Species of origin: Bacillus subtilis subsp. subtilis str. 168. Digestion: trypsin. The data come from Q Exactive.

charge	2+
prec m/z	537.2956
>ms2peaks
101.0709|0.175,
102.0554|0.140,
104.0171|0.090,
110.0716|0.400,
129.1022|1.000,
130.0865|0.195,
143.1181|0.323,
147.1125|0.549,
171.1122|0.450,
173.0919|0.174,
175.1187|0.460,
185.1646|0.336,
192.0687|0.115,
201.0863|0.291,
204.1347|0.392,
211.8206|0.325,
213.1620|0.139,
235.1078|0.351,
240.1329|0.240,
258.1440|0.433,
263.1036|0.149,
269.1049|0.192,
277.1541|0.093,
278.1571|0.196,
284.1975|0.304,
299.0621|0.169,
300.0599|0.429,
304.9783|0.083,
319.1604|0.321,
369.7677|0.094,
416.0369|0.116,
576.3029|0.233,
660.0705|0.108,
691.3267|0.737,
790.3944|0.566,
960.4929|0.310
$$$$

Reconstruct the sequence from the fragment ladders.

For precursor m/z 537.2956 and charge 2+: neutral mass 1072.577 Da.

The y ladder begins at 19.018 (water plus a proton) and is read from the C-terminus:
y1 147.1125: +128.0947 = K
y2 204.1347: +57.0222 = G
y3 319.1604: +115.0257 = D
y5 576.3029: +257.1425 = perhaps E + K, or R + T (order unknown)
y6 691.3267: +115.0238 = D
y7 790.3944: +99.0677 = V
y9 960.4929: +170.0985 = perhaps A + V, or G + L/I (order unknown)
Last y ion to MH+: 113.09 = L/I

Starting from a proton (1.007), the b series reads from the N-terminus:
b2 171.1122: +170.1049 = perhaps A + V, or G + L/I (order unknown)
b3 284.1975: +113.0853 = L/I

Across the two ladders, b 171.1122 to the complement of y 960.4929: 57.01 = G

Partial sequence: LGLVD{257.1425}DGK. Read L as L or I.

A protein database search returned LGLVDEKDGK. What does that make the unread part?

- EK: calculated 257.138, observed 257.1425
Calculated mass 1072.576 Da; observed 1072.577 Da.

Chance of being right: 99%
Fragment annotation:
- Imm-E, 102.0554
- y1-H2O, 129.1022
- y1-NH3, 130.0865
- a2, 143.1181
- y1, 147.1125
- b2, 171.1122
- internal LV-CO, 185.1646
- y2, 204.1347
- internal LV, 213.1620
- internal EK-H2O, 240.1329
- internal EK, 258.1440
- b3, 284.1975
- y3, 319.1604
- y5, 576.3029
- y6, 691.3267
- y7, 790.3944
- y9, 960.4929